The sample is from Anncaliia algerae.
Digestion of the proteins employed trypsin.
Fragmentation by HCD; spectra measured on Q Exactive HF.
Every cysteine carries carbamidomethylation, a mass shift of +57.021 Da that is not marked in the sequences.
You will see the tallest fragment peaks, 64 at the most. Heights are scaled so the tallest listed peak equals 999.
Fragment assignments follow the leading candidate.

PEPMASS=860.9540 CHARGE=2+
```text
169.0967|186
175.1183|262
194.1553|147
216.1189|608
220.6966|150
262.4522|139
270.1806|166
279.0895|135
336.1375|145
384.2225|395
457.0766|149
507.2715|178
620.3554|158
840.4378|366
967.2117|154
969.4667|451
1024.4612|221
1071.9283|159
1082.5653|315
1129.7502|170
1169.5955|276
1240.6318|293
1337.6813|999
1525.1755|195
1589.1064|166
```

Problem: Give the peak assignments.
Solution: 1337.6813 y12, 969.4667 y8, 384.2225 b4, 840.4378 y7, 1082.5653 y9, 1240.6318 y11, 1169.5955 y10, 175.1183 y1, 169.0967 PA internal, 507.2715 y4, 270.1806 b3, 620.3554 y5

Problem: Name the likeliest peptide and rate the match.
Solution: VGINPASLEGYLNAFR, 0.99

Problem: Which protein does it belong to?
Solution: aspartate--tRNA ligase (H312_00724, A0A059F3N5), residues 74 to 89.

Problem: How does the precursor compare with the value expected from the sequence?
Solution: Computed m/z 860.9545, giving -0.6 ppm error.

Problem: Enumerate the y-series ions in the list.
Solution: y1, y4, y5, y7, y8, y9, y10, y11 and y12.

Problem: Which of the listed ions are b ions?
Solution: b3 and b4.